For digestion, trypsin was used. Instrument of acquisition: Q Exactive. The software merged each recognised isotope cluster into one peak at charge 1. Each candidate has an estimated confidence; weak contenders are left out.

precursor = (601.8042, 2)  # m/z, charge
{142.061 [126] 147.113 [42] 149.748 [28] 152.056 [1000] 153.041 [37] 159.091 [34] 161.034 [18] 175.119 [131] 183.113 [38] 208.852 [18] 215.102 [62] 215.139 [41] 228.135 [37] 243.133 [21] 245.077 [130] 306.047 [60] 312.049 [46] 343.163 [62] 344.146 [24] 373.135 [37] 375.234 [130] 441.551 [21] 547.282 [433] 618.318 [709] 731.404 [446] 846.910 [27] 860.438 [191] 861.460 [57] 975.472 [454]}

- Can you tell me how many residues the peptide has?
  Residues: 12.

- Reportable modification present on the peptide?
  No, none.

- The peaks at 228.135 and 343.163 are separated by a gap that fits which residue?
  gap=115.028; residue=aspartate (D); residue mass=115.027

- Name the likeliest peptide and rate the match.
  AGVDELAGDTVR
Confidence: 99%

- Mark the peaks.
  y1: 175.119
internal VD: 215.102
internal EL-CO: 215.139
b3: 228.135
internal EL: 243.133
internal DE: 245.077
b4: 343.163
internal VDE: 344.146
y3: 375.234
y5: 547.282
y6: 618.318
y7: 731.404
y8: 860.438
y9: 975.472

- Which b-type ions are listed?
  b3 and b4.

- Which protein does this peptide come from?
  Protein kinase domain-containing protein (CELE_T05A7.6, Q22203), residues 387 to 398.